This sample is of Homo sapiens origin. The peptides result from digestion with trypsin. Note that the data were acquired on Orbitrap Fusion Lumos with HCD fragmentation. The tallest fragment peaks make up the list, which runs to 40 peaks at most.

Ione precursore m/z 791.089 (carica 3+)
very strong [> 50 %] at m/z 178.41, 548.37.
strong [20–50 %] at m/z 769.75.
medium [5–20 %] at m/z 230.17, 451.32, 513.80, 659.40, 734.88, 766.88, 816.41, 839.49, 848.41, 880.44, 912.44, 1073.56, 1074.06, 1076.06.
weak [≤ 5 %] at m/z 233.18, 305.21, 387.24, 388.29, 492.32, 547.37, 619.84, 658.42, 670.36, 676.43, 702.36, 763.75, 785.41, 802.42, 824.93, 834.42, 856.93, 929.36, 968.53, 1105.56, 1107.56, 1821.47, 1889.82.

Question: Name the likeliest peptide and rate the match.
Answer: [+304.2071]-K[+304.2071]C[+57.0215]EM[+15.9949]ETEYQPK[+304.2071]
Posterior probability: 99%
Not ruled out: nothing close

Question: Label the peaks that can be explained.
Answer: 305.21 = intact tag | 451.32 = y1 | 513.80 = b3(2+) | 548.37 = y2 | 658.42 = y3-H2O | 659.40 = y3-NH3 | 676.43 = y3 | 702.36 = b6(2+) | 766.88 = b7(2+) | 769.75 = parent-CH4SO(3+) | 785.41 = parent-NH3(3+) | 839.49 = y4 | 848.41 = b8(2+) | 912.44 = b9(2+) | 968.53 = y5

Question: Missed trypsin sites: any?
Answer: 1, C-terminal to K1.

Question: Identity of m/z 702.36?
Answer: mz=702.36; ion=b6(2+); description=the first 6 residues (KCEMET), charge 2+

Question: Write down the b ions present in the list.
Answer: b3, b6, b7, b8 and b9.